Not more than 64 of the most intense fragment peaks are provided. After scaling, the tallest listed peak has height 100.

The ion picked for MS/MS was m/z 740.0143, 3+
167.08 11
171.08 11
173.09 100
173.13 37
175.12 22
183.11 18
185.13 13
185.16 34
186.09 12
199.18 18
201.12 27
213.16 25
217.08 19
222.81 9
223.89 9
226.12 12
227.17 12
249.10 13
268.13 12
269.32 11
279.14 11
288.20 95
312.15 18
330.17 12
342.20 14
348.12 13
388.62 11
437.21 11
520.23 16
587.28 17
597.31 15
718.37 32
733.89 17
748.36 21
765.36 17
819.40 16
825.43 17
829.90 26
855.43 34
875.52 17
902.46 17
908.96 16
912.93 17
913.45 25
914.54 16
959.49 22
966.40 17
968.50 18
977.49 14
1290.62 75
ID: ISEMVEYM[+15.9949]HNLHSEVDIR
Probability: 0.98
Could also be: -
Mods: oxidation on M8
Molecular formula: C94H148N26O32S2
Calculated mass: 2217.0194 Da
Precursor mass error: +0.7 ppm
Intensity explained: 34%
Backbone bonds with an ion: 9 of 17
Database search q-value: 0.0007
From protein: Glycolate oxidase, subunit GlcD (ANACAC_01353, B0MCR1)
Residues: 355-372
Organism: Anaerostipes caccae
Measured neutral mass: 2217.021 Da
Fragment ions: 173.13 = a2+, 175.12 = y1+, 183.11 = b2-H2O+, 201.12 = b2+, 288.20 = y2+, 312.15 = b3-H2O+, 330.17 = b3+, 348.12 = int(SEM), 718.37 = y6+, 765.36 = y12++, 829.90 = y13++, 855.43 = y7+, 968.50 = y8+

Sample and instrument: The study covers Anaerostipes caccae and Pseudoramibacter alactolyticus. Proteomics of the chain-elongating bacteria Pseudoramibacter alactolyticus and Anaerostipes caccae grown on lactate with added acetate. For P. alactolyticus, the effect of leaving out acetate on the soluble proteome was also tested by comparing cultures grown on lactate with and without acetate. Sample details: material: cells; time: mid-exponential phase. The peptides result from digestion with trypsin. Tandem mass spectra were obtained on Q Exactive by means of HCD fragmentation.